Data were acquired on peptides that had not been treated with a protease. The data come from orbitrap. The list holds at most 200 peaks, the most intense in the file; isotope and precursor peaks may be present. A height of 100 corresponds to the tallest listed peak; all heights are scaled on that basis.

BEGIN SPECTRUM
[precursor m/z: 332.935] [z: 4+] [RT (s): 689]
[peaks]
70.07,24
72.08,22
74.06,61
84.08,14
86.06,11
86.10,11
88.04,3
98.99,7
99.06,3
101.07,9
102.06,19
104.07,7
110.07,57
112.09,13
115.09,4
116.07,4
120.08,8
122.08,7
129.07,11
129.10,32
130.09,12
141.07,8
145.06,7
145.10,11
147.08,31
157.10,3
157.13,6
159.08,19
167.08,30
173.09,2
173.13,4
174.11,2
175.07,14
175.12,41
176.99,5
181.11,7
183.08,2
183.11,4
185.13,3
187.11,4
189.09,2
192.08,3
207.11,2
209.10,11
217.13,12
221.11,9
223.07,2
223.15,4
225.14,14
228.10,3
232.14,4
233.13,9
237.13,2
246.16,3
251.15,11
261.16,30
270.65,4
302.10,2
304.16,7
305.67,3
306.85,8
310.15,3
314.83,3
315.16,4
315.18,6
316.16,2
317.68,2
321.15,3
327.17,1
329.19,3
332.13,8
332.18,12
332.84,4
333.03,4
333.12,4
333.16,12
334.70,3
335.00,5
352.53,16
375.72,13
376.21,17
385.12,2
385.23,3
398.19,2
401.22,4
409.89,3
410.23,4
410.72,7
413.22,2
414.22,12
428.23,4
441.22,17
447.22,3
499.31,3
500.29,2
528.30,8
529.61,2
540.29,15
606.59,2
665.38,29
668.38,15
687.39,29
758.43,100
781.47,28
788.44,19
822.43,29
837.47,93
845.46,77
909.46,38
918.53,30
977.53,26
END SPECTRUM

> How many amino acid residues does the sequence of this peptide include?
11 residues.

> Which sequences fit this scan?
* TTAHHLKVHER 99%

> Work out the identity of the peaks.
immonium V at 72.08, a1 at 74.06, immonium K-NH3 at 84.08, immonium L/I at 86.10, immonium E at 102.06, immonium H at 110.07, immonium R-NH3 at 112.09, y1 at 175.12, y3 2+ at 221.11, y6 3+ at 261.16, y4 2+ at 270.65, y2 at 304.16, y7 3+ at 306.85, int TAH at 310.15, y5 2+ at 334.70, y8 3+ at 352.53, y9 3+ at 376.21, y10 3+ at 409.89, y10 3+ isotope at 410.23, y3 at 441.22, y8 2+ at 528.30, y4 at 540.29, y5 at 668.38, y6 at 781.47, y7 at 918.53

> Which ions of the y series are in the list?
y1, y2, y3, y4, y5, y6, y7, y8, y9 and y10.

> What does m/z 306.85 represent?
m/z 306.85 is assigned as y7 3+, that is, the last 7 residues (HLKVHER), charge 3+.

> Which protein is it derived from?
Zinc finger protein 143 (ZNF143, P52747), residues 249 to 259; it is shared, with other genes numbering 1.